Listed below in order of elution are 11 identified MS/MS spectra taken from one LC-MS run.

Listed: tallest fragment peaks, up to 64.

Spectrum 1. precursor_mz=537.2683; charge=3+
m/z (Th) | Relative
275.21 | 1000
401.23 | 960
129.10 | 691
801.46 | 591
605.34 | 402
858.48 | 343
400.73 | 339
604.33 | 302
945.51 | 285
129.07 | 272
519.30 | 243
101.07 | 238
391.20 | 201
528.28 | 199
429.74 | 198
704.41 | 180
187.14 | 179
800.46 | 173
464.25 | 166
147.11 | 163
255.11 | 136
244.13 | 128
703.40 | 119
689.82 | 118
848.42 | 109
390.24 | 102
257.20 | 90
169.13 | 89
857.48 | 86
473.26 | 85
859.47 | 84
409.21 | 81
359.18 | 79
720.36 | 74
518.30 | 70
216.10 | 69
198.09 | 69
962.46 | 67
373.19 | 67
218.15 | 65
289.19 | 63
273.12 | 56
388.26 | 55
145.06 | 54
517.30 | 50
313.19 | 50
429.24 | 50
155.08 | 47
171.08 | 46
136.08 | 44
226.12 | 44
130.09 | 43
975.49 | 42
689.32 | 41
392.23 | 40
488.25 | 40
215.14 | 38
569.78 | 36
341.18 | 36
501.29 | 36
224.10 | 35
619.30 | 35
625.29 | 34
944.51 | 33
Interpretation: TIQEYGSAQDDVRK (0.90)
Mods: none; Calculated monoisotopic mass: 1608.7744 Da; Error: +5.4 ppm; Share of listed intensity explained: 17%; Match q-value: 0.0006; Observed mass: 1608.783 Da
Interpreted peaks: 147.11 y1, 975.49 y9, 488.25 y9^2, 569.78 y10^2, 215.14 b2, 129.10 y1-18, 130.09 y1-17, 625.29 y11-18^2, 689.32 y12-18^2, 689.82 y12-17^2, 187.14 a2, 101.07 imm Q, 136.08 imm Y
Likely co-fragmented peptide: GASGPVSEVAAK, charge 2, m/z 536.79; its peaks: 129.07 b2, 216.10 b3, 218.15 y2, 273.12 b4, 289.19 y3, 388.26 y4, 517.30 y5, 604.33 y6, 703.40 y7, 800.46 y8, 944.51 y10

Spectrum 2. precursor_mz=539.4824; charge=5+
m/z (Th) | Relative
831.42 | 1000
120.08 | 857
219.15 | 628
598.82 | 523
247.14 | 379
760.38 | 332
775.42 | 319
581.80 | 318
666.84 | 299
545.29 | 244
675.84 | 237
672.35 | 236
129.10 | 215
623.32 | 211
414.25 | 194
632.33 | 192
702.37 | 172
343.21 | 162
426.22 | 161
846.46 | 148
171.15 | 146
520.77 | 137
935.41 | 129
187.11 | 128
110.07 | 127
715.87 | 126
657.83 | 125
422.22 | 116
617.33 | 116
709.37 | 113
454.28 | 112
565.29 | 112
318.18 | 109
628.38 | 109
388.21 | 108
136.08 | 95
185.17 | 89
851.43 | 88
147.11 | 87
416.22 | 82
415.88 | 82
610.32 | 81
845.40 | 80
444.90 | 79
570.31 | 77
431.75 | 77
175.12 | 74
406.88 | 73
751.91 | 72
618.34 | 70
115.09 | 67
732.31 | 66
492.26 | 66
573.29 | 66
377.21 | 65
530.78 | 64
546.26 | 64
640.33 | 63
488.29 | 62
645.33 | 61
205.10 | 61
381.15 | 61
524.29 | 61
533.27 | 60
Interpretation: KRTEIPHANDTSFGVGHAPLSTTEK (0.99)
Mods: none; Calculated monoisotopic mass: 2692.3569 Da; Error: +6.9 ppm; Share of listed intensity explained: 44%; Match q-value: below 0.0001; Observed mass: 2692.376 Da
Interpreted peaks: 147.11 y1, 377.21 y3, 565.29 y5, 775.42 y7, 846.46 y8, 492.26 y9^2, 520.77 y10^2, 570.31 y11^2, 598.82 y12^2, 672.35 y13^2, 715.87 y14^2, 628.38 b5, 431.75 b7^2, 524.29 b9^2, 581.80 b10^2, 632.33 b11^2, 675.84 b12^2, 640.33 b18^3, 129.10 y1-18, 573.29 b10-17^2, 623.32 b11-18^2, 666.84 b12-18^2, 110.07 imm H, 120.08 imm F
Likely co-fragmented peptide: FVASQMAPAR, charge 2, m/z 539.28; its peaks: 175.12 y1, 247.14 b2, 318.18 b3, 343.21 y3, 414.25 y4, 533.27 b5, 545.29 y5, 760.38 y7, 831.42 y8

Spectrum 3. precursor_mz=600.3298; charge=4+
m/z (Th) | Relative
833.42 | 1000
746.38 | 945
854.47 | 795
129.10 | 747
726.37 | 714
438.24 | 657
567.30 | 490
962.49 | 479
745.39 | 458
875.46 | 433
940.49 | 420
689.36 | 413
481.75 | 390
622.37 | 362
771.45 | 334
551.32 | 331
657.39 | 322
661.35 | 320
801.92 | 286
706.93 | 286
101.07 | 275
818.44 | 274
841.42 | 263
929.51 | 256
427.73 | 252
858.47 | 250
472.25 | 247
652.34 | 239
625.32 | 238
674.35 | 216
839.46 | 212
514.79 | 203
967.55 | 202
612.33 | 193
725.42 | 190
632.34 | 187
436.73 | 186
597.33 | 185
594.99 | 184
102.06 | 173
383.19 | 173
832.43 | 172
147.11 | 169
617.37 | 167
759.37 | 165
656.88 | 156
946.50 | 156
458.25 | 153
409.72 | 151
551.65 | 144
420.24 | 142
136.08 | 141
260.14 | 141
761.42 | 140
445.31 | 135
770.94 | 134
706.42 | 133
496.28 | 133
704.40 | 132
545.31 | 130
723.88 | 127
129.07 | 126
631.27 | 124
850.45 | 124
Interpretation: VLHEREQLGTTGIGDGIAIPHGK (0.90)
Mods: none; Calculated monoisotopic mass: 2397.2765 Da; Error: +5.7 ppm; Share of listed intensity explained: 24%; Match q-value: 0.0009; Observed mass: 2397.290 Da
Interpreted peaks: 147.11 y1, 438.24 y4, 622.37 y6, 661.35 b12^2, 832.43 b16^2, 129.10 y1-18, 420.24 y4-18, 946.50 y10-18, 746.38 b6-18, 652.34 b12-18^2, 101.07 imm Q, 102.06 imm E
Likely co-fragmented peptide: KTPGVEIEISGGGSGNGIK, charge 3, m/z 600.66; its peaks: 632.34 y7, 689.36 y8, 725.42 b7, 833.42 y10, 854.47 b8, 967.55 b9

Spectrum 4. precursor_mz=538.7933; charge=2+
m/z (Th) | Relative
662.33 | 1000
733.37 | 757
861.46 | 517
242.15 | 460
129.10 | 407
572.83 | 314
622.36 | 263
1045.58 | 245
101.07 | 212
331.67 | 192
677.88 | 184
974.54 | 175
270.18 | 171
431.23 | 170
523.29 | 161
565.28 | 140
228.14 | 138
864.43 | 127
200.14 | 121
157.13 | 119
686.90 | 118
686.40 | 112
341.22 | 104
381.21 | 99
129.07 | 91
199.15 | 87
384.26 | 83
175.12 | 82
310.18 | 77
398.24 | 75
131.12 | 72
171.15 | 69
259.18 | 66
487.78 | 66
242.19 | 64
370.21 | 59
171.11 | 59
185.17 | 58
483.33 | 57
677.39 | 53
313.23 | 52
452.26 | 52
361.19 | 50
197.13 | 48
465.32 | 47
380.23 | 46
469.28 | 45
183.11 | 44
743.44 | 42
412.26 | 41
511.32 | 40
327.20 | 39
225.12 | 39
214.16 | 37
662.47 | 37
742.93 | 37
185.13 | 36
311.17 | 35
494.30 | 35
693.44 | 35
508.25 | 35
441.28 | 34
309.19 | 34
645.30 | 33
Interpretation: VIGIDFEGAR (0.90)
Mods: none; Calculated monoisotopic mass: 1075.5662 Da; Error: +5.4 ppm; Share of listed intensity explained: 6%; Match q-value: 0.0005; Observed mass: 1075.572 Da
Interpreted peaks: 175.12 y1, 864.43 y8, 270.18 b3, 185.17 a2, 242.19 a3
Likely co-fragmented peptide: GALQVVAIKAPGFGER, charge 3, m/z 538.31; its peaks: 129.07 b2, 242.15 b3, 370.21 b4, 469.28 b5, 508.25 y4, 565.28 y5, 662.33 y6, 733.37 y7, 861.46 y8, 974.54 y9, 1045.58 y10

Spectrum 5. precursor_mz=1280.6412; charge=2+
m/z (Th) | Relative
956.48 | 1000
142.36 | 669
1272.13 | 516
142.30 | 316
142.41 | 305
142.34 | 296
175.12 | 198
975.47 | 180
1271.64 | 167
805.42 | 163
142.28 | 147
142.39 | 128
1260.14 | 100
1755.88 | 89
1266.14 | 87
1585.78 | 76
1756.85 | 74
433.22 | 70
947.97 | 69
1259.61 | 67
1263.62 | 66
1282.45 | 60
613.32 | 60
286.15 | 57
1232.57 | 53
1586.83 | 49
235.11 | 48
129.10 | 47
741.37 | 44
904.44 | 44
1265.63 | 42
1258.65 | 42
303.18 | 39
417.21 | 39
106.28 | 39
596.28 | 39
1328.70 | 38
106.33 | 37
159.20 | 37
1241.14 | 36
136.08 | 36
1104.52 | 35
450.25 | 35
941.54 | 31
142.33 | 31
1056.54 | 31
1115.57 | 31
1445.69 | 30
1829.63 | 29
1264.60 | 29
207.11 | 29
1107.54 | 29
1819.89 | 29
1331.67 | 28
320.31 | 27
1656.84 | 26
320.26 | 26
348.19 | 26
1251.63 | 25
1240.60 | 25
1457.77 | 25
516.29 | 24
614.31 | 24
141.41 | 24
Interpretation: SFISVDRPVNNVQEAYQYFQR (0.99)
Mods: none; Calculated monoisotopic mass: 2559.2506 Da; Error: +6.7 ppm; Share of listed intensity explained: 50%; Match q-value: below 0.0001; Observed mass: 2559.268 Da
Interpreted peaks: 175.12 y1, 303.18 y2, 450.25 y3, 613.32 y4, 741.37 y5, 904.44 y6, 975.47 y7, 1104.52 y8, 1232.57 y9, 1445.69 y11, 1755.88 y14, 956.48 y15^2, 235.11 b2, 348.19 b3, 805.42 b7, 1328.70 b12, 1656.84 b15, 1819.89 b16, 286.15 y2-17, 433.22 y3-17, 596.28 y4-17, 947.97 y15-17^2, 417.21 b4-18, 516.29 b5-18, 207.11 a2, 1271.64 prec-18^2, 1272.13 prec-17^2, 136.08 imm Y

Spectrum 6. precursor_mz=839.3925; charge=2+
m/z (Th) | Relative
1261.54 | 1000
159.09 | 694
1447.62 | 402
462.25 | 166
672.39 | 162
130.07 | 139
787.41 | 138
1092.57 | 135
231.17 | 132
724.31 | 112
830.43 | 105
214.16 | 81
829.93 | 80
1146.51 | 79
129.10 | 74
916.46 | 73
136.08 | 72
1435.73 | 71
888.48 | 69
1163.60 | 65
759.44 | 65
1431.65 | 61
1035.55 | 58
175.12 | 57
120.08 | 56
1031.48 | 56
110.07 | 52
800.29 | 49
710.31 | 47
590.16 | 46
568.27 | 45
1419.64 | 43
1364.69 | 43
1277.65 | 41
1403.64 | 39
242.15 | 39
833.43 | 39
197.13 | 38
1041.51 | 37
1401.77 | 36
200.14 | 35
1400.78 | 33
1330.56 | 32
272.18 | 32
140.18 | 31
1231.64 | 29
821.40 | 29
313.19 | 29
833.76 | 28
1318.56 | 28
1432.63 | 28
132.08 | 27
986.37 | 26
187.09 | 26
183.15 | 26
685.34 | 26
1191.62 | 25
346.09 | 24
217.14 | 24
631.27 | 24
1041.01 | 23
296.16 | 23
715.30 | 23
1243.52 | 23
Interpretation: RGFTPIDEDDDWIV (0.99)
Mods: none; Calculated monoisotopic mass: 1676.7682 Da; Error: +1.3 ppm; Share of listed intensity explained: 58%; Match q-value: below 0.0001; Observed mass: 1676.770 Da
Interpreted peaks: 231.17 y2, 462.25 b4, 672.39 b6, 787.41 b7, 916.46 b8, 1031.48 b9, 1146.51 b10, 1261.54 b11, 631.27 b11^2, 1447.62 b12, 724.31 b12^2, 1243.52 b11-18, 346.09 internal DDD, 120.08 imm F, 159.09 imm W
Likely co-fragmented peptide: QIASNAGFEGSIVVER, charge 2, m/z 838.94; its peaks: 175.12 y1, 242.15 b2, 313.19 b3, 759.44 y7, 888.48 y8, 1035.55 y9, 1092.57 y10, 1277.65 y12, 1364.69 y13, 1435.73 y14

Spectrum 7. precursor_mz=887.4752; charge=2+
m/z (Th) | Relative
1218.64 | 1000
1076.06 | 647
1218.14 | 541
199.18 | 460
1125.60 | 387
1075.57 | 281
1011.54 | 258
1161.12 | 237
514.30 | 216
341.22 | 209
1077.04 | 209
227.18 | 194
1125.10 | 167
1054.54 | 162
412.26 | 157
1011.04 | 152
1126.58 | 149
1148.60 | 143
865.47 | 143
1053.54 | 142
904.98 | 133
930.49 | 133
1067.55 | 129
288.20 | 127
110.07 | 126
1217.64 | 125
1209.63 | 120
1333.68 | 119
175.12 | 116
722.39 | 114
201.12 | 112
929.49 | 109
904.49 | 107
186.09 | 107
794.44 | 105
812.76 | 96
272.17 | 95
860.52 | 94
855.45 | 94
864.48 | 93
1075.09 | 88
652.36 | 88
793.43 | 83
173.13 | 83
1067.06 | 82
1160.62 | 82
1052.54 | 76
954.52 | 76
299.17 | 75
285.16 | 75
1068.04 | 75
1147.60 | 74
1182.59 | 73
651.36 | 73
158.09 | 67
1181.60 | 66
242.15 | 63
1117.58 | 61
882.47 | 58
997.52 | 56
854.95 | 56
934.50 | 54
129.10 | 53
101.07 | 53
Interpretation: TVLQNAAFGLEAMGVPR (0.90)
Mods: none; Calculated monoisotopic mass: 1772.9243 Da; Error: +6.5 ppm; Share of listed intensity explained: 18%; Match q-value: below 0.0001; Observed mass: 1772.936 Da
Interpreted peaks: 175.12 y1, 272.17 y2, 929.49 y9, 1147.60 y11, 1218.64 y12, 201.12 b2, 158.09 y1-17, 855.45 y8-17, 173.13 a2, 101.07 imm Q
Likely co-fragmented peptide: LINAVENVVREQLQGMAAAHPELR, charge 3, m/z 886.82; its peaks: 227.18 b2, 288.20 y2, 341.22 b3, 412.26 b4, 514.30 y4, 651.36 y5, 722.39 y6, 793.43 y7, 864.48 y8, 1052.54 y10

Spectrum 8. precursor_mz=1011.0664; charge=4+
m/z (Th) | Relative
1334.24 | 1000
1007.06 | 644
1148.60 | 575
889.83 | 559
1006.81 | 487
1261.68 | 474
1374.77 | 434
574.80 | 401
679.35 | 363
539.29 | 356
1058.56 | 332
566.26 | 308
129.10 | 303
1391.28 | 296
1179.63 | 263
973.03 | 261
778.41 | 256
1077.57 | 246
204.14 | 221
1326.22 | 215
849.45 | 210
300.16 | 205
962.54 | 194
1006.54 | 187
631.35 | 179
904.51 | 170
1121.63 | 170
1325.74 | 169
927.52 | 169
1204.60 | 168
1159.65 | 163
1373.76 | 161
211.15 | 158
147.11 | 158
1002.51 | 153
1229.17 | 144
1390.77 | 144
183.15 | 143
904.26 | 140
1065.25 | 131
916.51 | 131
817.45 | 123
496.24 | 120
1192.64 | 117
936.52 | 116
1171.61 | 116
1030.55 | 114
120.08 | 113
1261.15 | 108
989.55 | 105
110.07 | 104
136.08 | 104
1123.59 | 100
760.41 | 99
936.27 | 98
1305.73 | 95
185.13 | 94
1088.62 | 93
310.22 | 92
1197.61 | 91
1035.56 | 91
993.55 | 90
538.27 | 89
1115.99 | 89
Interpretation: EAVEHIVALDAILPIVNKGNPVDNLTIDQLRAIYEGK (0.98)
Mods: none; Calculated monoisotopic mass: 4040.1946 Da; Error: +10.4 ppm; Share of listed intensity explained: 80%; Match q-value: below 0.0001; Observed mass: 4040.236 Da
Interpreted peaks: 147.11 y1, 204.14 y2, 496.24 y4, 1192.64 y10, 1305.73 y11, 817.45 y14^2, 973.03 y17^2, 1058.56 y19^2, 1179.63 y21^2, 1229.17 y22^2, 1334.24 y24^2, 889.83 y24^3, 1390.77 y25^2, 927.52 y25^3, 1088.62 y30^3, 1121.63 y31^3, 936.27 y34^4, 300.16 b3, 566.26 b5, 679.35 b6, 778.41 b7, 849.45 b8, 962.54 b9, 1077.57 b10, 539.29 b10^2, 1148.60 b11, 574.80 b11^2, 1261.68 b12, 631.35 b12^2, 1374.77 b13, 129.10 y1-18, 760.41 b7-18, 538.27 a5, 1006.81 prec-17^4, 183.15 internal LP-28, 185.13 internal AL, 211.15 internal LP, 310.22 internal PIV, 110.07 imm H, 136.08 imm Y, 936.52 y34^4 13C, 1007.06 prec-17^4 13C, 1391.28 y25^2 13C

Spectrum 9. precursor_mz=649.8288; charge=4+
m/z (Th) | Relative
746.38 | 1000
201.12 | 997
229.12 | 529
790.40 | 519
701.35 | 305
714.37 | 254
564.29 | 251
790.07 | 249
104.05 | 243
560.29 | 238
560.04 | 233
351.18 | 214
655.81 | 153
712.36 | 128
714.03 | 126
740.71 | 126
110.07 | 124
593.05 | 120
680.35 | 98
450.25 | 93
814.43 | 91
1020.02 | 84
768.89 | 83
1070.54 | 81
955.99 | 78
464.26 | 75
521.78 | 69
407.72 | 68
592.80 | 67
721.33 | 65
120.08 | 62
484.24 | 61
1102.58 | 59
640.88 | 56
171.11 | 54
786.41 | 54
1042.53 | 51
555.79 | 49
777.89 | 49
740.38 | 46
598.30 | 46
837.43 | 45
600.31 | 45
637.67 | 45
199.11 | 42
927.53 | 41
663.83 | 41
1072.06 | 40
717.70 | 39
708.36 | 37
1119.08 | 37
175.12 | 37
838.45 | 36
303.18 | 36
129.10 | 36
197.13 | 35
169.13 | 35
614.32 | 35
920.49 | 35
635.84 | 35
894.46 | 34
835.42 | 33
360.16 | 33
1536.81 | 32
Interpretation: DIMPTQAFRHELDDLLHNFAGR (0.99)
Mods: none; Calculated monoisotopic mass: 2595.2652 Da; Error: +8.0 ppm; Share of listed intensity explained: 78%; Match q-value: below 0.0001; Observed mass: 2595.286 Da
Interpreted peaks: 175.12 y1, 303.18 y3, 450.25 y4, 564.29 y5, 701.35 y6, 351.18 y6^2, 814.43 y7, 407.72 y7^2, 927.53 y8, 464.26 y8^2, 1042.53 y9, 521.78 y9^2, 635.84 y11^2, 768.89 y13^2, 920.49 y15^2, 955.99 y16^2, 637.67 y16^3, 1020.02 y17^2, 680.35 y17^3, 1070.54 y18^2, 714.03 y18^3, 1119.08 y19^2, 746.38 y19^3, 560.04 y19^4, 790.07 y20^3, 592.80 y20^4, 229.12 b2, 360.16 b3, 663.83 b11^2, 777.89 b13^2, 201.12 a2, 171.11 internal PT-28, 199.11 internal PT, 104.05 imm M, 110.07 imm H, 120.08 imm F, 560.29 y19^4 13C, 593.05 y20^4 13C, 714.37 y18^3 13C

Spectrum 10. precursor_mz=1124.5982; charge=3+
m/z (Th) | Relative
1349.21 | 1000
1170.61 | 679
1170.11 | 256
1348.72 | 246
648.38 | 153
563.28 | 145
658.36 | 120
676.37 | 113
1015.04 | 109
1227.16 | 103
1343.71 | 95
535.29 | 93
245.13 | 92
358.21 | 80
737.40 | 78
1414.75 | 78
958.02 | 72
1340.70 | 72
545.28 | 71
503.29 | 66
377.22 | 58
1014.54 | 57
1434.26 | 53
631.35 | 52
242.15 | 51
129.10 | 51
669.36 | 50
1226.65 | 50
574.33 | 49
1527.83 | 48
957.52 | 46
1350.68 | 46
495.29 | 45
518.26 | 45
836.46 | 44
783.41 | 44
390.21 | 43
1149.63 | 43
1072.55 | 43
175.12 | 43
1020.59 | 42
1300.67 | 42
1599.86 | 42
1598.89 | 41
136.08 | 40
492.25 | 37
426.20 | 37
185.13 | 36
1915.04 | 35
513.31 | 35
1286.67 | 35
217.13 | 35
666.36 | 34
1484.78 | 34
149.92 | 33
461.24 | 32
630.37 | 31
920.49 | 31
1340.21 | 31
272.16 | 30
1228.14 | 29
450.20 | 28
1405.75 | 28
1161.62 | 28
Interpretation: LAGYTGLPFLPVDNPFAALAGHEALVAYSGALR (0.90)
Mods: none; Calculated monoisotopic mass: 3370.7714 Da; Error: +0.4 ppm; Share of listed intensity explained: 61%; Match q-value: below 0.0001; Observed mass: 3370.773 Da
Interpreted peaks: 175.12 y1, 503.29 y5, 666.36 y6, 737.40 y7, 836.46 y8, 1020.59 y10, 1149.63 y11, 1343.71 y13, 1414.75 y14, 1527.83 y15, 1598.89 y16, 957.52 y19^2, 1014.54 y20^2, 1170.11 y23^2, 1226.65 y24^2, 1348.72 y26^2, 185.13 b2, 242.15 b3, 563.28 b6, 676.37 b7, 920.49 b9, 1340.21 y26-17^2, 545.28 b6-18, 658.36 b7-18, 535.29 a6, 648.38 a7, 272.16 internal TGL, 358.21 internal LPF, 426.20 internal PVDN, 669.36 internal PFLPVD, 136.08 imm Y, 958.02 y19^2 13C, 1015.04 y20^2 13C, 1170.61 y23^2 13C, 1227.16 y24^2 13C, 1340.70 y26-17^2 13C

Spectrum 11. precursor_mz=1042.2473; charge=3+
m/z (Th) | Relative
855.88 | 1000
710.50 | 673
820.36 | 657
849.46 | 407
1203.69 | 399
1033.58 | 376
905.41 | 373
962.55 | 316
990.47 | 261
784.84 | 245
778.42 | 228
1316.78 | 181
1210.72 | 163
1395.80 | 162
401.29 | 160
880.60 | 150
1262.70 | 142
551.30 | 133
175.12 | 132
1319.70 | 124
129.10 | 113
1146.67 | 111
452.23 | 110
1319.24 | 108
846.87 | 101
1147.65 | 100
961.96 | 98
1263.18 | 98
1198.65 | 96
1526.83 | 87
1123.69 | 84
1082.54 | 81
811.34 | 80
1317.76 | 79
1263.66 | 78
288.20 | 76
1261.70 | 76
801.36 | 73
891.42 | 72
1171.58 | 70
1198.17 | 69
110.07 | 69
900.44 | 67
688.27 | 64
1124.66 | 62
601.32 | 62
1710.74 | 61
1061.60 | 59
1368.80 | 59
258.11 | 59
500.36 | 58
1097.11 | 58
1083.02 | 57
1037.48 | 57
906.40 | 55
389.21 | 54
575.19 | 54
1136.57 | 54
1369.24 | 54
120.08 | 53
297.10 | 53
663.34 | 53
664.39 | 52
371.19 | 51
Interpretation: SSTLVLETTAYTLEQLIHLDAPQIALAGR (0.90)
Mods: none; Calculated monoisotopic mass: 3123.6816 Da; Error: +12.3 ppm; Share of listed intensity explained: 13%; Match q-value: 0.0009; Observed mass: 3123.720 Da
Interpreted peaks: 175.12 y1, 1124.66 y11, 1261.70 y12, 1061.60 y19^2, 1097.11 y20^2, 1147.65 y21^2, 1198.17 y22^2, 1262.70 y23^2, 1319.24 y24^2, 389.21 b4, 1263.18 b23^2, 1319.70 b24^2, 258.11 b3-18, 371.19 b4-18, 110.07 imm H

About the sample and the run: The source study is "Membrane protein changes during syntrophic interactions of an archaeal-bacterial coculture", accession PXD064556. Organisms in this study: Nitratidesulfovibrio vulgaris str. Hildenborough and Methanococcus maripaludis S2. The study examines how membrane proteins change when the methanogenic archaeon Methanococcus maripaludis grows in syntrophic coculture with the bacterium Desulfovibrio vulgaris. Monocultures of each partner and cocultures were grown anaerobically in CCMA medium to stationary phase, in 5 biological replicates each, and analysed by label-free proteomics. Recorded for this sample: material: whole cells; medium: CCMA medium, anaerobic, 37 °C; time: stationary phase. Proteolysis: trypsin. The measurements used Orbitrap Exploris 480 as the mass spectrometer and HCD for fragmentation.